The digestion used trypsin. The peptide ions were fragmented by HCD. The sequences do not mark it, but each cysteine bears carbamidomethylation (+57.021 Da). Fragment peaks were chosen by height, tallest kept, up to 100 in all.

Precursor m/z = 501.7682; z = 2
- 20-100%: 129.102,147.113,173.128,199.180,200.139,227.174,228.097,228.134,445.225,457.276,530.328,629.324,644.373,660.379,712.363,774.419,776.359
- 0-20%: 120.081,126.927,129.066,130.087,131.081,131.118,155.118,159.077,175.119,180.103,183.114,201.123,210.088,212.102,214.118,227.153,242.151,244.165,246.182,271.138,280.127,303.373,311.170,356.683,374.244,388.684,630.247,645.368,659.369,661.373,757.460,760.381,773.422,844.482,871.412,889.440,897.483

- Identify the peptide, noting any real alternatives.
  IIM[+15.9949]GDPNVK (99%)

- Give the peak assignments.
  199.180: a2
457.276: y4
776.359: y7
129.102: y1-H2O
629.324: y6
712.363: y7-CH4SO
227.174: b2
147.113: y1
445.225: y8²⁺
130.087: y1-NH3
889.440: y8
356.683: y7-CH4SO²⁺
388.684: y7²⁺
246.182: y2
311.170: int(PNV)

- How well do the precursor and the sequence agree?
  The calculated m/z is 501.7681, so the error is +0.3 ppm.

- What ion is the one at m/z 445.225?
  The signal at m/z 445.225 corresponds to y8²⁺, namely the last 8 residues (IMGDPNVK), charge 2+.